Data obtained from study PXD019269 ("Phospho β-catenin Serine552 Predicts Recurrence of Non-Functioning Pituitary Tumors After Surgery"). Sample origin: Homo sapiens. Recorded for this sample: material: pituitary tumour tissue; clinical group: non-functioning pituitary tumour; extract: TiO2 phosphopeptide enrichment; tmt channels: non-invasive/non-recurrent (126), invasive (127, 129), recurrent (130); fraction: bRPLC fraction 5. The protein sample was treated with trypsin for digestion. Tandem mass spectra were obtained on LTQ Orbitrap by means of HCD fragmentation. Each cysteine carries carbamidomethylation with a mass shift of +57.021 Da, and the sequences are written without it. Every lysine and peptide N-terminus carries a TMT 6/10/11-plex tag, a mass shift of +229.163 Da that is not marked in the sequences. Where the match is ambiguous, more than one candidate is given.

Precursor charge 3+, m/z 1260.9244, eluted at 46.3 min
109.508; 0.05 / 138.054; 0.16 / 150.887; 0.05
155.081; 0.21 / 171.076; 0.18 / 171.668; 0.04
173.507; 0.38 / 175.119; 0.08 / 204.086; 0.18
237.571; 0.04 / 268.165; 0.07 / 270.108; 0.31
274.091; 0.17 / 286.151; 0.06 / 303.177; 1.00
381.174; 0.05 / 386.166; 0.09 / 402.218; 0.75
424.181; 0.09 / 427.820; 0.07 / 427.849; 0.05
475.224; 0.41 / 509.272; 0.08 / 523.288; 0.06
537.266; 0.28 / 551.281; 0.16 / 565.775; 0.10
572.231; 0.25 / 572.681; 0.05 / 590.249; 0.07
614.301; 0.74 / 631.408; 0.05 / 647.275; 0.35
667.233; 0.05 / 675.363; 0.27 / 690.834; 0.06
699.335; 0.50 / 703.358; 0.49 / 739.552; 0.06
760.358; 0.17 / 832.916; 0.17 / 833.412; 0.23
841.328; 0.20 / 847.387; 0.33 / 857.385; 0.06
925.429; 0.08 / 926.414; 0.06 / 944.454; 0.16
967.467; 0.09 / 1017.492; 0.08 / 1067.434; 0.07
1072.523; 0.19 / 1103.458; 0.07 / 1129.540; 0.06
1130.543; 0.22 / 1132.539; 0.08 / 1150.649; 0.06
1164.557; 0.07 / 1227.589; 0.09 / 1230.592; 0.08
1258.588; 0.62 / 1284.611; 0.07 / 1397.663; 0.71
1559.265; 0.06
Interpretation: GDPGFPGAQGEPGS(+79.97)QGEPGDPGLPGPPGLSIGDGDQR at M+2
Estimated probability: 0.85
Molecular formula: C155[13C]4H242N44[15N]O60P; Calculated monoisotopic mass: 3777.7111 Da; Protein: Collagen alpha-2(IV) chain (COL4A2, P08572); Protein positions: 363-399; Precursor neutral mass: 3779.751 Da (M+2 peak)
Fragment annotation: 175.119: y1+ | 268.165: int. PGL | 270.108: int. DPG | 286.151: y2-NH3+ | 303.177: y2+ | 386.166: int. AQGE | 402.218: b2+ | 424.181: int. PGDPG | 475.224: y4+ | 537.266: int. PGDPGL | 590.249: y5+ | 647.275: y6+ | 675.363: a5+ | 703.358: b5+ | 760.358: y7+ | 847.387: y8+ | 1017.492: y10+ | 1227.589: prec-H3PO4+++